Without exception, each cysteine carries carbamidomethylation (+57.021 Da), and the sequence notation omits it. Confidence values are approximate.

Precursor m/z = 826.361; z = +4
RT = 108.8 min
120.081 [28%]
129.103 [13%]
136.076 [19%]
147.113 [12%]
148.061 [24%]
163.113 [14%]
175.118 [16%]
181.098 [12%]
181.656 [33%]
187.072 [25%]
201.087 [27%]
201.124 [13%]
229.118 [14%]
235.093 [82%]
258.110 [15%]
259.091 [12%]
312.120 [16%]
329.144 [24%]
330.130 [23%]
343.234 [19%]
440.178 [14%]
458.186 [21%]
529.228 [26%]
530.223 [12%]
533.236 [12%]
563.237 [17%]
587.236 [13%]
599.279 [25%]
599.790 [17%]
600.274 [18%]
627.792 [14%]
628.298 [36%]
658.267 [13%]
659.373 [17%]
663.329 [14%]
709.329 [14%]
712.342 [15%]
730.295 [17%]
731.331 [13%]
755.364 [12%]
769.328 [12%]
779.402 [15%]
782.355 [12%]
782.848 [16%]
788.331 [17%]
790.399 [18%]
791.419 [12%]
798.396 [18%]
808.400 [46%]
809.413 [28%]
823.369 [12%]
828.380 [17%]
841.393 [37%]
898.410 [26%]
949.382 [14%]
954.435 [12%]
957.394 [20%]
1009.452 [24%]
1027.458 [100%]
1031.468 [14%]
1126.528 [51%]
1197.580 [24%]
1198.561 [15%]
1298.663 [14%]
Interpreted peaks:
mz,ion
148.061,y1+
235.093,y2+
563.237,y6+
949.382,y10+
599.279,b6+
712.342,b7+
841.393,b8+
898.410,b9+
1027.458,b10+
1126.528,b11+
1197.580,b12+
823.369,b8-H2O+
1009.452,b10-H2O+
258.110,internal-GAE
312.120,internal-AEE-H2O
329.144,internal-AGAE
330.130,internal-AEE
Rank 1: APTAEELEGEVAGAEEAEEAAVEAGEAEAAGESE
How sure: 90%
Alternative assignments: n/a
Mods: none
Formula: C134H208N34O63
Calculated monoisotopic mass: 3301.4117 Da
Backbone bonds with an ion: 11 of 33
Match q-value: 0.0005
Protein's organism: Mycobacterium tuberculosis

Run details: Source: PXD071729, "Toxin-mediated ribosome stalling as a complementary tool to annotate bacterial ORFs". Organism(s): Mycobacterium tuberculosis H37Rv. The study uses induction of the ribosome-stalling toxin VapC4 in Mycobacterium tuberculosis to find newly synthesized proteins and help annotate open reading frames. A vapC4 expression plasmid was induced (or not) with anhydrotetracycline in a parental strain and a vapBC4 deletion strain, and nascent proteins were labelled and enriched. The peptides result from digestion with trypsin. The instrument used was Orbitrap Eclipse.